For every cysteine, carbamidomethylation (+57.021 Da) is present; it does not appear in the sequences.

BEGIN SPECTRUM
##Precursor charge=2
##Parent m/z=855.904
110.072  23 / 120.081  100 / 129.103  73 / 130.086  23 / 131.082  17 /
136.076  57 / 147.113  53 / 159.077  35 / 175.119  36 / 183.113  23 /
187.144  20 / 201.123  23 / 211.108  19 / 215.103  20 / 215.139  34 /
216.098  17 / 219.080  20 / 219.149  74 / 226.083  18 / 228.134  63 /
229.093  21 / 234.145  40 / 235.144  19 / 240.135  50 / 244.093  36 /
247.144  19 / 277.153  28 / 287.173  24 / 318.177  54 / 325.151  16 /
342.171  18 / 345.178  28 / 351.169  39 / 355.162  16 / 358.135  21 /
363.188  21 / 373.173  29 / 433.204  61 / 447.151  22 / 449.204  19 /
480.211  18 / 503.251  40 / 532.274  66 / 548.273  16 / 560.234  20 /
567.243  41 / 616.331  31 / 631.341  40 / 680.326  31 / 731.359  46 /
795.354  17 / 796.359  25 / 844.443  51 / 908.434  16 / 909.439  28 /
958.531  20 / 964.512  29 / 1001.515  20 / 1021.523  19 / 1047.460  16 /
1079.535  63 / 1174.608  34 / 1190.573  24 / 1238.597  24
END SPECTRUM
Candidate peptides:
  GTVDMQDGYLVVN(deam)GNK, confident
Modified residues: deamidation on N13 | Chemical formula: C72H115N19O27S | Intensity explained: 36% | Bonds covered: 9 of 15 | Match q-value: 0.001 | Taxon: Spodoptera frugiperda | Order not shown by the fragments: G1-T2, V3-D4, M5-Q6, G8-L10, G14-N15
What each peak is:
y1-H2O 129.103
y1-NH3 130.086
a2 131.082
imm(Y) 136.076
y1 147.113
b2 159.077
b3-H2O 240.135
y3 318.177
a4 345.178
b4-H2O 355.162
b4 373.173
y4 433.204
internal DGYL 449.204
y5 532.274
y6 631.341
y9 964.512
y10 1079.535
y11-NH3 1190.573

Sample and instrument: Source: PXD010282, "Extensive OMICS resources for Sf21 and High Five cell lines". Species in the dataset: Spodoptera frugiperda and Trichoplusia ni. Experimental condition: strain: Sf21; material: cells; extract: tryptic peptides, high pH reversed-phase prefractionated; method: MaxQuant Andromeda peak list, HCD FTMS. Digested with trypsin. Fragment peaks have been charge-reduced to 1+ wherever their charge could be determined.